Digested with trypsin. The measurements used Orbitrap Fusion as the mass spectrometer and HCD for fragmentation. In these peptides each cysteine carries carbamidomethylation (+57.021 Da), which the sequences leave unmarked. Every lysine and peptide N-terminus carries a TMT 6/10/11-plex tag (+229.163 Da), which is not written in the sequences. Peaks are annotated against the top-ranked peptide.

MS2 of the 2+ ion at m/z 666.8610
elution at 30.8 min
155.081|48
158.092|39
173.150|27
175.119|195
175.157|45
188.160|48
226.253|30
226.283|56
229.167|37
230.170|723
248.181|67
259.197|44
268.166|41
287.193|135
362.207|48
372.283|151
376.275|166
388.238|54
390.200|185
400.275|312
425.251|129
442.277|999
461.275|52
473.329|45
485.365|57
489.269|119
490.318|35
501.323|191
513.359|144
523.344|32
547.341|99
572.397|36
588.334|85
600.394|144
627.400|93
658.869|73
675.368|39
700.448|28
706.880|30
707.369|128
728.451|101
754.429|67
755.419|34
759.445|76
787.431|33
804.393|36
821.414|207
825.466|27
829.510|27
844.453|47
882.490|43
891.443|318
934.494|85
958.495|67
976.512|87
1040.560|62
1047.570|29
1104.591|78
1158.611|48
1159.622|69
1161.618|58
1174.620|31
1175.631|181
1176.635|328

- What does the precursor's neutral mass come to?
  1331.707 Da = 2 × (m/z − 1.00728).

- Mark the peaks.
  y1+ +R 175.119
y4+ +PGL 442.277
y8+ 844.453
b1+ +C 390.200
b2+ +V 489.269
b3+ +V 588.334
b4+ +S 675.368
b6+ +TD 891.443
b9+ +PGL 1158.611
y1-NH3+ 158.092
y4-NH3+ 425.251
a1+ 362.207
a2+ 461.275
int. PGL 268.166
intact tag 230.170

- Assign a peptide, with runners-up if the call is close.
  CVVSTDPGLR, probability 0.99